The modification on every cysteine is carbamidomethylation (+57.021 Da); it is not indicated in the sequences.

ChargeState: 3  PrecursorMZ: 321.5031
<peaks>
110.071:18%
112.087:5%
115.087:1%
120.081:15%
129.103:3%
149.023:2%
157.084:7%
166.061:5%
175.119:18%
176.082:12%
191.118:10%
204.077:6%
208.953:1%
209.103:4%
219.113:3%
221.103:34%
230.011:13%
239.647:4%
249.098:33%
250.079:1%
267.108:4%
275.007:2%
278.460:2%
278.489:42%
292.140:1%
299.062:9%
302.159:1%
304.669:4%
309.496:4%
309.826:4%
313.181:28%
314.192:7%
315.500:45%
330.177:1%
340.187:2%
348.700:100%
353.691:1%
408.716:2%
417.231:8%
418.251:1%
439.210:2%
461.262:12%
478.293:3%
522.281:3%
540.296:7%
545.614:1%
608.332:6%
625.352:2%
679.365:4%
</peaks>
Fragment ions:
175.12 y1
478.29 y3
239.65 y3^2
625.35 y4
313.18 y4^2
348.70 y5^2
417.23 y6^2
278.49 y6^3
267.11 b2
314.19 y2-NH3
461.26 y3-NH3
608.33 y4-NH3
304.67 y4-NH3^2
679.37 y5-NH3
340.19 y5-NH3^2
408.72 y6-NH3^2
249.10 b2-H2O
315.50 p-H2O^3
191.12 int AF-CO
209.10 int HA
219.11 int AF
522.28 int AFFR
110.07 imm H
112.09 imm R-NH3
120.08 imm F
Proposed sequence: EHAFFRR (prob. 99%)
PTMs: none
Calculated mass: 961.4882 Da
From protein: Protein kinase C alpha type (PRKCA, P17252)
Protein positions: 593-599
Organism: Homo sapiens
Residues whose order the peaks leave open: F5-R6

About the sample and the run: The biological source of the sample is Homo sapiens. Peptides were generated by digestion with trypsin. Fragmentation method: HCD.